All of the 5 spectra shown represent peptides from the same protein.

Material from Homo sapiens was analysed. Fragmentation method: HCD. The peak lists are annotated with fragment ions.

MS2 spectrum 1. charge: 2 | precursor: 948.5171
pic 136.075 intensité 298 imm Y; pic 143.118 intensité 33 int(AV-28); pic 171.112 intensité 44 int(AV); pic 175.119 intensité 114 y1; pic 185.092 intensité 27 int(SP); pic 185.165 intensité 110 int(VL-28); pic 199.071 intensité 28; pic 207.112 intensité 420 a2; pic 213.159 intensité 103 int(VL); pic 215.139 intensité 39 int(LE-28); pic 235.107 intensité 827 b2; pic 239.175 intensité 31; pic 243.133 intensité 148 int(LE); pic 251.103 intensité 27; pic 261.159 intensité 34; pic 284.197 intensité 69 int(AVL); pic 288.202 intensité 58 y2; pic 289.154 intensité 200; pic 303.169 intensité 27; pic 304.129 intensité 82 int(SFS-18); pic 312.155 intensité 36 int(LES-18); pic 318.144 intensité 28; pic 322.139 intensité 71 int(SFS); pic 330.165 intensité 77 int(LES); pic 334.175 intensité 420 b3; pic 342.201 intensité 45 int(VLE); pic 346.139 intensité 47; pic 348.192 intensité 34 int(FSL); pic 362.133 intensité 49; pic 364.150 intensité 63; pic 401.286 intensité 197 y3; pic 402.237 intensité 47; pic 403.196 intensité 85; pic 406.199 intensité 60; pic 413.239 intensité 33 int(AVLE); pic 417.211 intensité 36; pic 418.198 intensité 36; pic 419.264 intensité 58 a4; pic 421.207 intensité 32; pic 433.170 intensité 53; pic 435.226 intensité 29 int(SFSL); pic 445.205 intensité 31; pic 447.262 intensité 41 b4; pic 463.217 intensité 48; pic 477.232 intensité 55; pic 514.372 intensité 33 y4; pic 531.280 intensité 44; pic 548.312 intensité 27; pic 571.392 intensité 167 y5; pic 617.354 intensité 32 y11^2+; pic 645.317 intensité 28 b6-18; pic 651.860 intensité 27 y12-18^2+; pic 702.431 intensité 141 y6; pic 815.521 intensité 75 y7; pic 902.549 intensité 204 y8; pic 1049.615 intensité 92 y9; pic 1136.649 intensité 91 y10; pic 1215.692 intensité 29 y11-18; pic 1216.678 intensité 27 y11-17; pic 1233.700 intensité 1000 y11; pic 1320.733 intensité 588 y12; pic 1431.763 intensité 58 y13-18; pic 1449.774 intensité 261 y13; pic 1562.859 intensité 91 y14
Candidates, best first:
1. YAVLESPSFSLMGILLR (prob. 0.99)

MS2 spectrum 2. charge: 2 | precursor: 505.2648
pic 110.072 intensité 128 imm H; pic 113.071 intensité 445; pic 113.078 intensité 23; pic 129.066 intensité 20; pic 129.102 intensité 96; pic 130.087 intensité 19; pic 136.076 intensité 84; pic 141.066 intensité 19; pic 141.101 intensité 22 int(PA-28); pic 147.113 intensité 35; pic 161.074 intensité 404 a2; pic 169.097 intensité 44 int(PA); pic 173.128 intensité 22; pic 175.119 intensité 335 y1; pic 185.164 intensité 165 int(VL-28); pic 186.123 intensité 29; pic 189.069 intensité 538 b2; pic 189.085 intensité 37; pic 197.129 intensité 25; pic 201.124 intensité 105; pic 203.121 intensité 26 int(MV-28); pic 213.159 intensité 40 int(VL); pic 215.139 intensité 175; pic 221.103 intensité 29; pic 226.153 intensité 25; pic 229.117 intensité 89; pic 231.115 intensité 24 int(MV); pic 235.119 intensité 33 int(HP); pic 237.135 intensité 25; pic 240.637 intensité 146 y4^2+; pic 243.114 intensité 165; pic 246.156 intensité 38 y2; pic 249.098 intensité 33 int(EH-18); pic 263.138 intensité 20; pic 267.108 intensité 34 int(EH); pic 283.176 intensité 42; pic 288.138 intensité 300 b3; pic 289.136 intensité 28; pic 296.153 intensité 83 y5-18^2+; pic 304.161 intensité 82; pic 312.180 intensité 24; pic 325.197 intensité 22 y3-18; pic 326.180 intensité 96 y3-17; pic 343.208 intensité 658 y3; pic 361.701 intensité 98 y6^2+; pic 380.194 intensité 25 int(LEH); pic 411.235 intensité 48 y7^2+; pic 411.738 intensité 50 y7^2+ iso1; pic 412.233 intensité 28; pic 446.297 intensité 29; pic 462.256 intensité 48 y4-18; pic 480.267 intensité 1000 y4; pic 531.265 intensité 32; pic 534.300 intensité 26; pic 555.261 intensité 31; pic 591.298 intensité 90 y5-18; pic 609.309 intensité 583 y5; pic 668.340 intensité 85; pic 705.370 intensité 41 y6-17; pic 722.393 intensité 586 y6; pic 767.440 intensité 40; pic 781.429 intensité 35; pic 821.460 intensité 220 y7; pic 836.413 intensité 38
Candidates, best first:
1. GMVLEHPAR (prob. 0.99)

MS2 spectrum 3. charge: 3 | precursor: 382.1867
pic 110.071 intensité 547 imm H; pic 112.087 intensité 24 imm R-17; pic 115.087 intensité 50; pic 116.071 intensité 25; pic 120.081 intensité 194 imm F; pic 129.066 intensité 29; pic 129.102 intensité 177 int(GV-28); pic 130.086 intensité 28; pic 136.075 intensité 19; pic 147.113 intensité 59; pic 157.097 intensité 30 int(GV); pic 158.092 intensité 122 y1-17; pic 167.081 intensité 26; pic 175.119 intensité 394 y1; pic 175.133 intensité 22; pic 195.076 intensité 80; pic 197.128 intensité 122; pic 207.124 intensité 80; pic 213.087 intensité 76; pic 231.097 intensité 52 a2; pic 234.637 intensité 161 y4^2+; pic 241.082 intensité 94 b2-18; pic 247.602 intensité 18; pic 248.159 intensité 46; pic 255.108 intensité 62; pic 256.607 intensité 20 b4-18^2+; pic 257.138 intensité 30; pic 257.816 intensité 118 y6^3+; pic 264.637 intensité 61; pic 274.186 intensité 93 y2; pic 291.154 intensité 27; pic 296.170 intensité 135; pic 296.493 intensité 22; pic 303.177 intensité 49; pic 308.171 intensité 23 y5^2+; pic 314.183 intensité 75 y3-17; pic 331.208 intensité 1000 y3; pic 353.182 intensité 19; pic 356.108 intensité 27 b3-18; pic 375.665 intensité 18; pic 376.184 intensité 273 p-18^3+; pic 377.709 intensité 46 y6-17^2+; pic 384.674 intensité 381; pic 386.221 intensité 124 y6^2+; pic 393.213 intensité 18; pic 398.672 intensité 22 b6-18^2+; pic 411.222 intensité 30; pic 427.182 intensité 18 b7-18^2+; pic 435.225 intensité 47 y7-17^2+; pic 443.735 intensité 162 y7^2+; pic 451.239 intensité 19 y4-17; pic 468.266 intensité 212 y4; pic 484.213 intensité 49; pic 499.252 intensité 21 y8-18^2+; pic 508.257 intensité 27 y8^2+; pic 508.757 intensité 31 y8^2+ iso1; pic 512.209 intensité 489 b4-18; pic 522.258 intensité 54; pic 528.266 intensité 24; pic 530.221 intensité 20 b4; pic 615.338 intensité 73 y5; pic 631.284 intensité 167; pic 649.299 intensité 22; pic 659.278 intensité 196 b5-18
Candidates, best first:
1. EEDRFHGVR (prob. 0.99)

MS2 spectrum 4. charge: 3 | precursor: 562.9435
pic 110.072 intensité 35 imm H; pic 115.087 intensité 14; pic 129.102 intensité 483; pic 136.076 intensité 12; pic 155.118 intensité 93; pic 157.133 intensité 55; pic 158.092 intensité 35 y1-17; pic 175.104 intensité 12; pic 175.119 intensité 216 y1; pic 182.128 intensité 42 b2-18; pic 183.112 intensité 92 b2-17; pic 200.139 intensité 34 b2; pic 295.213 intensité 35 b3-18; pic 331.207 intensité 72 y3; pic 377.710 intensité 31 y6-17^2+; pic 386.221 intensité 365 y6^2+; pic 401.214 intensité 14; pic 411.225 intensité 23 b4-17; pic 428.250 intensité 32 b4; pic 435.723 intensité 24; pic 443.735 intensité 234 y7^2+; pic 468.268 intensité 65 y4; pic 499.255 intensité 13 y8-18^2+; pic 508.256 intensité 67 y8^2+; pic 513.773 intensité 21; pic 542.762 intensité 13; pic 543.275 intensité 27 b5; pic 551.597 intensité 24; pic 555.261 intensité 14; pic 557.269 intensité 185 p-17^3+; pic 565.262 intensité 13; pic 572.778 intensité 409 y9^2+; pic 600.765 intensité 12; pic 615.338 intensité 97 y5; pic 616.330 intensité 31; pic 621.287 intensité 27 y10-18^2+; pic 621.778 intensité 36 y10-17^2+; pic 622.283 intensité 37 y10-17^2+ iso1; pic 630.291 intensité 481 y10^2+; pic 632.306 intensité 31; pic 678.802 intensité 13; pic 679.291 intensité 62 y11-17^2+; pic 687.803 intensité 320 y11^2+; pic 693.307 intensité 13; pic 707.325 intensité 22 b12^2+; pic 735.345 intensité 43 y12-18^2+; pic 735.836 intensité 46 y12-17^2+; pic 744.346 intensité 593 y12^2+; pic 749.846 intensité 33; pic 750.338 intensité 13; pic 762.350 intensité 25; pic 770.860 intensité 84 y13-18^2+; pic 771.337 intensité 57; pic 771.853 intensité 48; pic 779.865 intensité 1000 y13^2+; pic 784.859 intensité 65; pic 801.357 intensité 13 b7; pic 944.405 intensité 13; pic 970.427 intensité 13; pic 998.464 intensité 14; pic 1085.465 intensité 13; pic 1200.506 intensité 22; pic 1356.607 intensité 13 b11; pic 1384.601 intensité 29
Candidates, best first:
1. KAIDDEEDRFHGVR (prob. 0.99)

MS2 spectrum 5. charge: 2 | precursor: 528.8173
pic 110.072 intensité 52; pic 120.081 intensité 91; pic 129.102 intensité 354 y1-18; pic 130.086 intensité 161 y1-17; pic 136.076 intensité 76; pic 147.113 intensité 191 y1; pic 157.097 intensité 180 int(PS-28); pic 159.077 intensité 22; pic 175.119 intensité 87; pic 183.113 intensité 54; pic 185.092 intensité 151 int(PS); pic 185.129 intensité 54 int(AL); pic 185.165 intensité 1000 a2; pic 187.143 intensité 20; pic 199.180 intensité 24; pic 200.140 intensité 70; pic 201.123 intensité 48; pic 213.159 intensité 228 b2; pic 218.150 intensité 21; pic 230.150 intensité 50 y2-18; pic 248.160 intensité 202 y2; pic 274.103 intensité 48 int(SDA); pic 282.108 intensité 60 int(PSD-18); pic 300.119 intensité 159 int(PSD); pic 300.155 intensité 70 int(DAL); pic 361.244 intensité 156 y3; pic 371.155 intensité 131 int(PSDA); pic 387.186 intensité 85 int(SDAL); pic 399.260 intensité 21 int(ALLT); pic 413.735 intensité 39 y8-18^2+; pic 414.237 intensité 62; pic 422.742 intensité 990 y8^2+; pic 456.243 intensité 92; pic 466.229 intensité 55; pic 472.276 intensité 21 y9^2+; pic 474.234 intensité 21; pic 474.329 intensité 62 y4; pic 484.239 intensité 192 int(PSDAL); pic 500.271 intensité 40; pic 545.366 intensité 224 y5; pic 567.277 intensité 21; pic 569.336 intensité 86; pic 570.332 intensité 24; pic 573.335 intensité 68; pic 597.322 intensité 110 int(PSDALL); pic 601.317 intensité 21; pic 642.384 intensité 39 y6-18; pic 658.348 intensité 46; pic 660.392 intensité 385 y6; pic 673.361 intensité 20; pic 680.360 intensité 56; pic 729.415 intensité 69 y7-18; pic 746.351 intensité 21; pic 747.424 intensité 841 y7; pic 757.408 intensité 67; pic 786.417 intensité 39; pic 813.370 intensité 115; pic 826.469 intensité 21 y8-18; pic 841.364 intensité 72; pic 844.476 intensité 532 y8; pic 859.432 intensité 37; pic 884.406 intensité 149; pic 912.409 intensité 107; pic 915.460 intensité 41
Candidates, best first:
1. LVPSDALLTK (prob. 0.99)

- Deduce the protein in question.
  Caspase recruitment domain-containing protein 8 (CARD8, Q9Y2G2).

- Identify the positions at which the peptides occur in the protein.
  GMVLEHPAR (275-283), YAVLESPSFSLMGILLR (288-304), LVPSDALLTK (336-345), KAIDDEEDRFHGVR (345-358), EEDRFHGVR (350-358).

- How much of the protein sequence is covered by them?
  Covered: 49 of 537 residues = 9%.